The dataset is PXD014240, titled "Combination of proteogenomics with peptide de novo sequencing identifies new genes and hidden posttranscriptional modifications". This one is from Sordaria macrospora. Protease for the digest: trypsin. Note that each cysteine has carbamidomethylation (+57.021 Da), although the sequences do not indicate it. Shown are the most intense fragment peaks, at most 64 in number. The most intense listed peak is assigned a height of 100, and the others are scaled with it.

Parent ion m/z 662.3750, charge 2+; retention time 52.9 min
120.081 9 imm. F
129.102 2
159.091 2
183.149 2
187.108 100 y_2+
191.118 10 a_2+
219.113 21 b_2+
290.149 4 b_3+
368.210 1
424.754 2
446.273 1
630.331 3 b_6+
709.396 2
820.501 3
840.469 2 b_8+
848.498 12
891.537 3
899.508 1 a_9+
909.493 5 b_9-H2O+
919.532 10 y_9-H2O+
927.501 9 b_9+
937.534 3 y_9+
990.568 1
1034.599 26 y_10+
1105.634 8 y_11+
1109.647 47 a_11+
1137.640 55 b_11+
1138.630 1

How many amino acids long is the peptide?
A total of 13 residues.

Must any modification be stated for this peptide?
No, there is none to report.

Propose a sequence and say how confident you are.
FAAPSRPLSPLPA
How sure: 0.99

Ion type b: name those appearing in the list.
b2, b3, b6, b8, b9 and b11.

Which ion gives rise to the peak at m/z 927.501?
m/z 927.501 = b_9+; the first 9 residues (FAAPSRPLS), charge 1+.

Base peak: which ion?
Identity of m/z 187.108: y_2+ - the last 2 residues (PA), charge 1+.

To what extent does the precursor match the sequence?
Since the calculated m/z is 662.3746, the error works out to +0.6 ppm.